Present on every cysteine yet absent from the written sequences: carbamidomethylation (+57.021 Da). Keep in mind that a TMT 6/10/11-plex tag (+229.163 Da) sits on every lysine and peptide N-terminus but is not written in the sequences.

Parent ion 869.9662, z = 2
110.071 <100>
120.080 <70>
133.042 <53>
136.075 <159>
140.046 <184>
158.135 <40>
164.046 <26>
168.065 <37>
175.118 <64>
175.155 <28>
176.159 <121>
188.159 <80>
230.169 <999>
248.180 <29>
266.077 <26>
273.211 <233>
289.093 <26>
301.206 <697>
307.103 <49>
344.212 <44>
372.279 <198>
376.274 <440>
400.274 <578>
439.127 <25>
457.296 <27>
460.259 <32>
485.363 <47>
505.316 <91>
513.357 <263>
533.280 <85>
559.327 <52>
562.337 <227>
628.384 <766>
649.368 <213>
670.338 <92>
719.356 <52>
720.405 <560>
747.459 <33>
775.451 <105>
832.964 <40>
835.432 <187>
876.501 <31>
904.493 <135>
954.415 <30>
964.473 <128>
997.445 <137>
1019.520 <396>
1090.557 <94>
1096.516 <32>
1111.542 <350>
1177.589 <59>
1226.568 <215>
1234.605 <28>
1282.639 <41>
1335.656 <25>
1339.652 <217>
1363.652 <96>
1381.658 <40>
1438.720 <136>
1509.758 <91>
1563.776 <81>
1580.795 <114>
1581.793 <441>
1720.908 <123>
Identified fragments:
376.274,y1
505.316,y2
562.337,y3
649.368,y4
720.405,y5
835.432,y6
964.473,y7
1111.542,y8
1226.568,y9
1339.652,y10
1438.720,y11
301.206,b1
400.274,b2
513.357,b3
628.384,b4
775.451,b5
904.493,b6
1019.520,b7
1090.557,b8
1177.589,b9
1234.605,b10
1363.652,b11
273.211,a1
372.279,a2
485.363,a3
747.459,a5
876.501,a6
1335.656,a11
120.080,immonium F
230.169,whole tag
Best candidate: AVLDFEDASGEK [very high, 99%]
PTMs: only the fixed ones
Molecular formula: C71[13C]8H125N15[15N]2O26
Cleavages seen: 11 of 11
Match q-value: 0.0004
Protein: Major vault protein (NEMVEDRAFT_v1g190506, A7SJL4)
Species: Nematostella vectensis
Measured neutral mass: 1737.918 Da

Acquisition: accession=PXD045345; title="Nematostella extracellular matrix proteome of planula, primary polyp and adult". Source organism: Nematostella vectensis. Conditions of this sample: material: decellularized mesoglea (extracellular matrix). The enzyme used for digestion was trypsin. MS instrument: Q Exactive.